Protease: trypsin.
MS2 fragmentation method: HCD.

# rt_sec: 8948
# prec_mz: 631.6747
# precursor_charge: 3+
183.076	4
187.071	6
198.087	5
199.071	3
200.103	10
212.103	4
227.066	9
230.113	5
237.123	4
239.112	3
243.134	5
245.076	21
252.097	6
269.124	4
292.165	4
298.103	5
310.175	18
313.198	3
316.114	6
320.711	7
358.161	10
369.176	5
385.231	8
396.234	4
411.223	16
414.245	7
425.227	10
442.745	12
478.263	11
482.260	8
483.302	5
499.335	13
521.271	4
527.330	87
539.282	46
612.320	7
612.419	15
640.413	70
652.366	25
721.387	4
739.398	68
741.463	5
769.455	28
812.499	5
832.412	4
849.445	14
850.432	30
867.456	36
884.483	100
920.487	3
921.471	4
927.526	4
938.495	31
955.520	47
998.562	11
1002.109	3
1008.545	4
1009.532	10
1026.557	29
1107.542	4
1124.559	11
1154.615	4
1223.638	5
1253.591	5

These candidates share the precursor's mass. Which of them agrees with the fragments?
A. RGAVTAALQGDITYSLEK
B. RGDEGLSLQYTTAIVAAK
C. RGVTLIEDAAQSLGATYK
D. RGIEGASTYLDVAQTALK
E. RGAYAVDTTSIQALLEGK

Answer: C

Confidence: 0.99
Ions assigned:
310.18	y2
411.22	y3
482.26	y4
539.28	y5
652.37	y6
739.40	y7
867.46	y8
938.50	y9
1009.53	y10
1124.56	y11
1253.59	y12
313.20	b3
414.25	b4
527.33	b5
640.41	b6
320.71	b6++
769.46	b7
385.23	b7++
884.48	b8
442.75	b8++
955.52	b9
478.26	b9++
1026.56	b10
1154.62	b11
292.17	y2-H2O
521.27	y5-H2O
721.39	y7-H2O
849.45	y8-H2O
850.43	y8-NH3
425.23	y8-H2O++
920.49	y9-H2O
921.47	y9-NH3
396.23	b4-H2O
1008.55	b10-H2O
1223.64	b12-H2O
612.32	b12-H2O++
499.34	a5
612.42	a6
741.46	a7
927.53	a9
998.56	a10
187.07	internal DA
200.10	internal AQ
212.10	internal GAT-H2O
227.07	internal ED-H2O
230.11	internal GAT
243.13	internal IE
245.08	internal ED
298.10	internal EDA-H2O
316.11	internal EDA
358.16	internal IED